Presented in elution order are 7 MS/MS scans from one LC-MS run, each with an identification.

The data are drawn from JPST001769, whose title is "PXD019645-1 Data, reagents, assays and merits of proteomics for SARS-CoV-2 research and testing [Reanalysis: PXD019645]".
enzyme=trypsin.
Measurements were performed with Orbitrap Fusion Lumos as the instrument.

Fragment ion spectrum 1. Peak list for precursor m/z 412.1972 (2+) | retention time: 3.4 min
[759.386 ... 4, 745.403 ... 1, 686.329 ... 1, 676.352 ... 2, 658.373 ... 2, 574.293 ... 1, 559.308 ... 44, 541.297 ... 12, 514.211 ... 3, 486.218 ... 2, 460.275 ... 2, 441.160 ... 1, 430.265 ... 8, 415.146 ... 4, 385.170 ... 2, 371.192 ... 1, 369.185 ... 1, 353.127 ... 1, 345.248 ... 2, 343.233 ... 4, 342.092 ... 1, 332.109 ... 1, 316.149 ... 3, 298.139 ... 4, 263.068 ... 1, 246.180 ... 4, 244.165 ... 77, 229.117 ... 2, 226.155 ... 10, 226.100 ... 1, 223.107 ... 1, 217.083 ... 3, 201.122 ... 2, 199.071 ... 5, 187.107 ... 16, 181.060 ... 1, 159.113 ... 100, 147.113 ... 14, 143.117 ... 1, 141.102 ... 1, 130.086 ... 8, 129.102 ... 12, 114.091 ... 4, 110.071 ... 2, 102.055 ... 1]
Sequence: M[Oxidation]DTDVVK
Certainty: 90%
Lower-ranked matches: none in contention
Precursor mass error: +0.6 ppm
Bond coverage: 6 of 6
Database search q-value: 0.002
Annotation:
129.102 y1-18
130.086 y1-17
147.113 y1
199.071 b2-64
246.180 y2
263.068 b2
345.248 y3
415.146 b4-64
460.275 y4
514.211 b5-64
676.352 y6

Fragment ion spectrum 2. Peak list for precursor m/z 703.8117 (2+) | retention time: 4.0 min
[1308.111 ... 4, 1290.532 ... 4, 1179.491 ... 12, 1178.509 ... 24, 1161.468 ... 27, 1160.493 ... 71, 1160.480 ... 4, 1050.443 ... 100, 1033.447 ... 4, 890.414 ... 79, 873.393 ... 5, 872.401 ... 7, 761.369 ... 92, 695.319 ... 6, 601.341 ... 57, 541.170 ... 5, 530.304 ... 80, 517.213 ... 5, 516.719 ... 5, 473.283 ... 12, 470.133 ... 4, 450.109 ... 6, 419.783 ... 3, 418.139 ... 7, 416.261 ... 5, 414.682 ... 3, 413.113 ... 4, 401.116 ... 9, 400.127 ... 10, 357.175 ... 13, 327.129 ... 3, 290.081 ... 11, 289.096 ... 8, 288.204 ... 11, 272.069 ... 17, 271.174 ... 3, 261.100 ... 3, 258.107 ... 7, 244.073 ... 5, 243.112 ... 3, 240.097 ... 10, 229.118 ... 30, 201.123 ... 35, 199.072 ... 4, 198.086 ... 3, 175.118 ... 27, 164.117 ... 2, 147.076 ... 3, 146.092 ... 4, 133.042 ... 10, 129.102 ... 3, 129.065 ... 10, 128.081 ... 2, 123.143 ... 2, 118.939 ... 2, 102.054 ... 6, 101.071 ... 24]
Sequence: VEQC[Carbamidomethyl]EC[Carbamidomethyl]AGGQIR
Certainty: 99%
Lower-ranked matches: none in contention
Precursor mass error: +0.7 ppm
Bond coverage: 10 of 11
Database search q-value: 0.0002
Annotation:
101.071 imm Q
102.054 imm E
129.065 int. AG
133.042 imm C(cam)
175.118 y1
201.123 a2
229.118 b2
240.097 int. EQ-18
258.107 int. EQ
261.100 int. QC[Carbamidomethyl]-28
271.174 y2-17
272.069 int. C[Carbamidomethyl]E-18
288.204 y2
289.096 int. QC[Carbamidomethyl]
290.081 int. C[Carbamidomethyl]E
357.175 b3
400.127 int. EQC[Carbamidomethyl]-18
416.261 y3
418.139 int. EQC[Carbamidomethyl]
450.109 int. C[Carbamidomethyl]EC[Carbamidomethyl]
473.283 y4
516.719 y9-18^2
517.213 b4
530.304 y5
601.341 y6
761.369 y7
872.401 y8-18
873.393 y8-17
890.414 y8
1050.443 y9
1160.493 y10-18
1161.468 y10-17
1178.509 y10
1290.532 y11-17

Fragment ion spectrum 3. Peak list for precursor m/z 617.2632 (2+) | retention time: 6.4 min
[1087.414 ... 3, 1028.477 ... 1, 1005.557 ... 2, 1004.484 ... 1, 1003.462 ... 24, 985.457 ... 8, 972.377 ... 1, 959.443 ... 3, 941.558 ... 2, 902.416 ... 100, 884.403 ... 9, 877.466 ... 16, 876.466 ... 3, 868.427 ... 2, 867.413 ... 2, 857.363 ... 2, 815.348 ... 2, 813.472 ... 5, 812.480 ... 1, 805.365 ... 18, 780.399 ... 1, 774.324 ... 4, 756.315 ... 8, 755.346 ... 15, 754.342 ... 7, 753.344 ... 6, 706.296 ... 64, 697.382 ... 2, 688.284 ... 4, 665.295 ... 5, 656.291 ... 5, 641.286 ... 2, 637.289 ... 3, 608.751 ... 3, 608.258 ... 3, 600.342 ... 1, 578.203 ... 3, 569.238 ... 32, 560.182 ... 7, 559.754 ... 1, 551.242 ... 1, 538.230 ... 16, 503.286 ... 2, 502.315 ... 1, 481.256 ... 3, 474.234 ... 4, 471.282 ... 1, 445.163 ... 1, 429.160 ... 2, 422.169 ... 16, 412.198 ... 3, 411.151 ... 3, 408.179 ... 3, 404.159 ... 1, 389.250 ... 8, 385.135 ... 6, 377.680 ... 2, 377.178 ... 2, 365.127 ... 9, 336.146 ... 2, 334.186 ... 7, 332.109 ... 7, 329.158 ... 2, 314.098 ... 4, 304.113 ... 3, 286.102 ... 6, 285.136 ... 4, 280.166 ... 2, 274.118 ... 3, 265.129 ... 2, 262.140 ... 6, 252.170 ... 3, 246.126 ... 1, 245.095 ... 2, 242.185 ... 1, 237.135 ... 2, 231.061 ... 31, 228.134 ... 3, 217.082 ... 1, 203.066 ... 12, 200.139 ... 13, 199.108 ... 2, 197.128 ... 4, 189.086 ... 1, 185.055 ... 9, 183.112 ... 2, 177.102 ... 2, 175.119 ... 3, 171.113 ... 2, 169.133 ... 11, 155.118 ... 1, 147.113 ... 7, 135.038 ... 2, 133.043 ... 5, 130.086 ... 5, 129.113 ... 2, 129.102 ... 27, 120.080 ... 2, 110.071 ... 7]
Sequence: DDTPVHFC[Carbamidomethyl]DK
Certainty: 99%
Lower-ranked matches: none in contention
Precursor mass error: -1.1 ppm
Bond coverage: 9 of 9
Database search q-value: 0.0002
Annotation:
110.071 imm H
120.080 imm F
129.102 y1-18
130.086 y1-17
133.043 imm C(cam)
147.113 y1
169.133 int. PV-28
171.113 int. TP-28
189.086 int. DT-28
197.128 int. PV
199.108 int. TP
203.066 a2
217.082 int. DT
231.061 b2
237.135 int. VH
262.140 y2
285.136 int. HF
304.113 a3
314.098 b3-18
332.109 b3
334.186 int. PVH
404.159 y3-18
411.151 b4-18
422.169 y3
429.160 b4
445.163 int. HFC[Carbamidomethyl]
481.256 int. PVHF
559.754 y9^2
569.238 y4
608.258 p-18^2
608.751 p-17^2
641.286 int. PVHFC[Carbamidomethyl]
688.284 y5-18
706.296 y5
756.315 int. PVHFC[Carbamidomethyl]D
805.365 y6
884.403 y7-18
902.416 y7
972.377 b8
985.457 y8-18
1003.462 y8
1087.414 b9

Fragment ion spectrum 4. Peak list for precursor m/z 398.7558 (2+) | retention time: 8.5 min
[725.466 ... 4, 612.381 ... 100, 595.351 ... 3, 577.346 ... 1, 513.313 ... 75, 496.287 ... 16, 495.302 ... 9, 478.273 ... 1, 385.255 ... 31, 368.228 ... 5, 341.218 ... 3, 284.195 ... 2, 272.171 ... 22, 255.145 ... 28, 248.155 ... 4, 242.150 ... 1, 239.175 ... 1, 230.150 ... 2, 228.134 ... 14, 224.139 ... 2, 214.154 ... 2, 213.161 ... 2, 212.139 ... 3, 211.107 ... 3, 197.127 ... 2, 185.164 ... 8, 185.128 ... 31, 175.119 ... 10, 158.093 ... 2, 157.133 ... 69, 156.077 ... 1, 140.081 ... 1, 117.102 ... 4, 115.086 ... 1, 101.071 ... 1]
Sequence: ALVQLPR
Certainty: 99%
Lower-ranked matches: none in contention
Precursor mass error: +0.5 ppm
Bond coverage: 6 of 6
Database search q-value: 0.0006
Annotation:
101.071 imm Q
157.133 a2
158.093 y1-17
175.119 y1
185.128 b2
185.164 int. LV-28
213.161 int. LV
214.154 int. QL-28
228.134 int. VQ
242.150 int. QL
255.145 y2-17
272.171 y2
284.195 b3
341.218 int. LVQ
368.228 y3-17
385.255 y3
495.302 y4-18
496.287 y4-17
513.313 y4
595.351 y5-17
612.381 y5
725.466 y6

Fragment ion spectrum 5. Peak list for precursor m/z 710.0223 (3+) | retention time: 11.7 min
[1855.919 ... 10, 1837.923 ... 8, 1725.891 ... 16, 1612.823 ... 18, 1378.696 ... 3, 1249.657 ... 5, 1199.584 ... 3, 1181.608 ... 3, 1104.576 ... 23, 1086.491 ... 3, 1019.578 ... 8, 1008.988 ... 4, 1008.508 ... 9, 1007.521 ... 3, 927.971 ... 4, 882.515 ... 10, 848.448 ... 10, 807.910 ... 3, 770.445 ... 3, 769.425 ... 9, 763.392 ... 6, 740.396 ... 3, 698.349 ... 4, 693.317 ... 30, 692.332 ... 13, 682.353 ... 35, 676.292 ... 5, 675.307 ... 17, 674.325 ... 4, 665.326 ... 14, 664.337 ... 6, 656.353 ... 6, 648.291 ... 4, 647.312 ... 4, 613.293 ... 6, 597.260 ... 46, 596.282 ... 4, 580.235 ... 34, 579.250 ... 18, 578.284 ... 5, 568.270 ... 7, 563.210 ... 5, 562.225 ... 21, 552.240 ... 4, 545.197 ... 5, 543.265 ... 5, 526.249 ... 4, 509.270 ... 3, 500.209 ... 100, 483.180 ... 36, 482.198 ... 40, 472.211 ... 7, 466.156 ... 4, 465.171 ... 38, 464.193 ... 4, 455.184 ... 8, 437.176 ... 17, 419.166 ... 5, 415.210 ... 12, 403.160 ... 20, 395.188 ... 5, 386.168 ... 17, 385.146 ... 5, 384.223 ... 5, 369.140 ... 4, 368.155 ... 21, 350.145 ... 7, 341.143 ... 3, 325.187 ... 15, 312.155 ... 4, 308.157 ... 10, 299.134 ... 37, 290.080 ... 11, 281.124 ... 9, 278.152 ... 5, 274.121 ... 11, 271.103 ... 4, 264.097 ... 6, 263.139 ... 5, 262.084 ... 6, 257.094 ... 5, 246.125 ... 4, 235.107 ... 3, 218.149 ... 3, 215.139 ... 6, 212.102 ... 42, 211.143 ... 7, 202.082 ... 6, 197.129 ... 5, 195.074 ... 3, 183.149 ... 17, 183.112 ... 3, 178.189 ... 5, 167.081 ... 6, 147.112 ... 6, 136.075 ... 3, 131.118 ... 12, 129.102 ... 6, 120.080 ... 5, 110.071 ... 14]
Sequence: IC[Carbamidomethyl]ELSFETEHILLQHMK
Certainty: 99%
Lower-ranked matches: none in contention
Precursor mass error: -2.0 ppm
Bond coverage: 12 of 16
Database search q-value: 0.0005
Annotation:
110.071 imm H
120.080 imm F
129.102 y1-18
147.112 y1
246.125 a2
274.121 b2
278.152 y2
403.160 b3
415.210 y3
543.265 y4
656.353 y5
763.392 y12^2
882.515 y7
927.971 y15^2
1019.578 y8
1249.657 y10
1378.696 y11
1725.891 y14

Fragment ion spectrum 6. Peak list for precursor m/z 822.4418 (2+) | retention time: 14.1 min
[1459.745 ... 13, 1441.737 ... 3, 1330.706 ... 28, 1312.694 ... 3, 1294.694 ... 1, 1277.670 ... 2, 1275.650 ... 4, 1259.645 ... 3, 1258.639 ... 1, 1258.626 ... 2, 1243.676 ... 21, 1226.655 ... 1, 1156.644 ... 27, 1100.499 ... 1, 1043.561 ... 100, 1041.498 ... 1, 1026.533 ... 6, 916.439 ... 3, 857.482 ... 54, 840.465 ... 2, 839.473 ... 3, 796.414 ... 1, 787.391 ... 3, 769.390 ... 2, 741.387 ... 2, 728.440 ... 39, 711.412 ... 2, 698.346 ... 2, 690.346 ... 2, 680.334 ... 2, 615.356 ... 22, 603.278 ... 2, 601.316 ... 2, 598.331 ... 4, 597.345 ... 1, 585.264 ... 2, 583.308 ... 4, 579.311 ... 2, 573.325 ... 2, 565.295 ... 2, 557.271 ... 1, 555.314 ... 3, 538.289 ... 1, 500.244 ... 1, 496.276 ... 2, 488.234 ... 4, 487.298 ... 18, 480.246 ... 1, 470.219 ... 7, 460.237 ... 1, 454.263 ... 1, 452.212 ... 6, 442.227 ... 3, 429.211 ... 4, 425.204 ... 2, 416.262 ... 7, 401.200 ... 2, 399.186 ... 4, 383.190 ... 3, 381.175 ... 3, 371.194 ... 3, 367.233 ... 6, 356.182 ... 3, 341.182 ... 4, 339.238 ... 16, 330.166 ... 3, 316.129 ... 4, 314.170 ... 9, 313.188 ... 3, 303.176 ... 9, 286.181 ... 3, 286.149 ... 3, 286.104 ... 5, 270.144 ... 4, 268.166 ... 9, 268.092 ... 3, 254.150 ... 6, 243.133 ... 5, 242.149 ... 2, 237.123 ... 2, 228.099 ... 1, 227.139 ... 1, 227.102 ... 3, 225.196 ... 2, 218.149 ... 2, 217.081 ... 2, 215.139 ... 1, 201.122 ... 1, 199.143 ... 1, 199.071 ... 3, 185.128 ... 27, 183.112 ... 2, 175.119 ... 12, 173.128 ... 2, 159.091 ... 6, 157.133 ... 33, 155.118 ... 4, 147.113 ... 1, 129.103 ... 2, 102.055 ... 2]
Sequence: ALESSLWELQALQR
Certainty: 99%
Lower-ranked matches: none in contention
Precursor mass error: +0.7 ppm
Bond coverage: 12 of 13
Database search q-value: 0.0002
Annotation:
102.055 imm E
157.133 a2
159.091 imm W
173.128 int. SL-28
175.119 y1
183.112 int. SL-18
185.128 b2
199.071 int. ES-18
201.122 int. SL
215.139 int. LE-28
217.081 int. ES
242.149 int. LQ
243.133 int. LE
286.149 y2-17
303.176 y2
313.188 int. LQA
314.170 b3
316.129 int. WE
330.166 int. LES
371.194 int. ELQ
383.190 b4-18
401.200 b4
416.262 y3
429.211 int. LWE
442.227 int. ELQA
460.237 a5
470.219 b5-18
487.298 y4
488.234 b5
557.271 int. WELQ
573.325 a6
583.308 b6-18
598.331 y5-17
601.316 b6
615.356 y5
711.412 y6-17
728.440 y6
769.390 b7-18
787.391 b7
839.473 y7-18
857.482 y7
916.439 b8
1026.533 y8-17
1043.561 y8
1156.644 y9
1226.655 y10-17
1243.676 y10
1312.694 y11-18
1330.706 y11
1441.737 y12-18
1459.745 y12

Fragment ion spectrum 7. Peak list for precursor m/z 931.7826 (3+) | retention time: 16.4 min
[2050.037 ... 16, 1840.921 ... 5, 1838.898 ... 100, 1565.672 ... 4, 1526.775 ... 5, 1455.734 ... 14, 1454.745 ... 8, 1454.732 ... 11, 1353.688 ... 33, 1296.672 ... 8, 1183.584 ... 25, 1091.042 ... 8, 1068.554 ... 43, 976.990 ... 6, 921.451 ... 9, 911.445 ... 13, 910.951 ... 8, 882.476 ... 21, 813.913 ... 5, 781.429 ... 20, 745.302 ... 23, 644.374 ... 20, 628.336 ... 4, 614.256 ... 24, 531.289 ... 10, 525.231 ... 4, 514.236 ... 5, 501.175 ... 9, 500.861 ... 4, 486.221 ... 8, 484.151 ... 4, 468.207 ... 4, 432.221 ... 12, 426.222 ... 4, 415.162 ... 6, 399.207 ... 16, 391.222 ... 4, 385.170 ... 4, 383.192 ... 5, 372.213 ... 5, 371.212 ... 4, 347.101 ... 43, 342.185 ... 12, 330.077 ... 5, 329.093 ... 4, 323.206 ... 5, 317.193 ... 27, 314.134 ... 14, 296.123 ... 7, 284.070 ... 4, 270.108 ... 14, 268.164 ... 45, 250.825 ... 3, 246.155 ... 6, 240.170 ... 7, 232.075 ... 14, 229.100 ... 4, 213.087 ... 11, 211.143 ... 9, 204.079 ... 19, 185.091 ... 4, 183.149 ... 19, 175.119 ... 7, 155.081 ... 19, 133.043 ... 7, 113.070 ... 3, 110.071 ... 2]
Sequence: C[Carbamidomethyl]ADPGLMPLPDTATGLDWTHLVDAAR
Certainty: 99%
Lower-ranked matches: none in contention
Precursor mass error: -0.1 ppm
Bond coverage: 20 of 25
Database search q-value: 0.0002
Annotation:
110.071 imm H
133.043 a1
155.081 int. PG
175.119 y1
183.149 int. PL-28
185.091 int. DP-28
204.079 a2
211.143 int. PL
213.087 int. DP
229.100 int. MP
232.075 b2
246.155 y2
268.164 int. PGL
270.108 int. DPG
296.123 int. PDT-18
314.134 int. PDT
317.193 y3
329.093 b3-18
342.185 int. LMP
347.101 b3
383.192 int. DPGL
385.170 int. PDTA
391.222 y7^2
399.207 int. PGLM
432.221 y4
486.221 int. PDTAT
501.175 b5
531.289 y5
614.256 b6
644.374 y6
745.302 b7
781.429 y7
813.913 y15^2
882.476 y8
910.951 y17-18^2
911.445 y17-17^2
1068.554 y9
1183.584 y10
1296.672 y11
1353.688 y12
1454.745 y13
1838.898 y17